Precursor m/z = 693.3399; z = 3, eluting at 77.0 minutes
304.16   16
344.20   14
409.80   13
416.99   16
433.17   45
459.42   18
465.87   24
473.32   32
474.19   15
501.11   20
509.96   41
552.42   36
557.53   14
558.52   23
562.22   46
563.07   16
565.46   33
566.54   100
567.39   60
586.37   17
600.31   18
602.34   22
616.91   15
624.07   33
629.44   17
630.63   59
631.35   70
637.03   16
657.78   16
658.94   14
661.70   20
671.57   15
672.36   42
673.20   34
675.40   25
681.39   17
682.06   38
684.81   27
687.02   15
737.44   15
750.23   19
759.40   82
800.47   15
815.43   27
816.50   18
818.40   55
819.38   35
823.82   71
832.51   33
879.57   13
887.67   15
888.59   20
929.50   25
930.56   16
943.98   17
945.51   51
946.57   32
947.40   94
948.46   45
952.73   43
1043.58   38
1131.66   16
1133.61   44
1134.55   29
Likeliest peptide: IK(tmt)DMDLWEQQEEER (99%)
Modifications: a TMT 6/10/11-plex tag on K2 | Elemental formula: C86[13C]4H141N22[15N]O31S | Intensity explained: 51% | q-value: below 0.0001 | Protein match: Eukaryotic translation initiation factor 3 subunit A (EIF3A, Q14152) | Protein positions: 719-732 | Protein's organism: Homo sapiens | Precursor neutral mass: 2076.998 Da
Marked peaks:
- b7²⁺, 566.54
- y7, 947.40
- b11²⁺, 823.82
- b8²⁺, 630.63
- y6, 818.40
- b6, 945.51
- y4, 562.22
- y7+i, 948.46
- y3, 433.17
- y8, 1133.61
- b13²⁺, 952.73
- y6+i, 819.38
- b5, 832.51
- y9²⁺, 624.07
- b6²⁺, 473.32
- b6+i, 946.57
- y8+i, 1134.55
- b5-NH3, 815.43
- b5-NH3+i, 816.50
- b3, 586.37
- y10²⁺, 681.39
- b7, 1131.66
- b5²⁺, 416.99
- y4+i, 563.07
- y2, 304.16
- b7-H2O²⁺, 557.53
- y6²⁺, 409.80

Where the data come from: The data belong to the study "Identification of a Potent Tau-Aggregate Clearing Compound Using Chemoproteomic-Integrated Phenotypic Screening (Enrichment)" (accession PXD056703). Material from Homo sapiens was analysed. Recorded for this sample: strain: SH-SY5Y; material: cell lysate; extract: streptavidin enrichment of probe-labelled proteins. Proteins were cut into peptides with trypsin. Precursors were fragmented using CID; instrument: Orbitrap Fusion Lumos. Fragment tolerance: 0.5 m/z.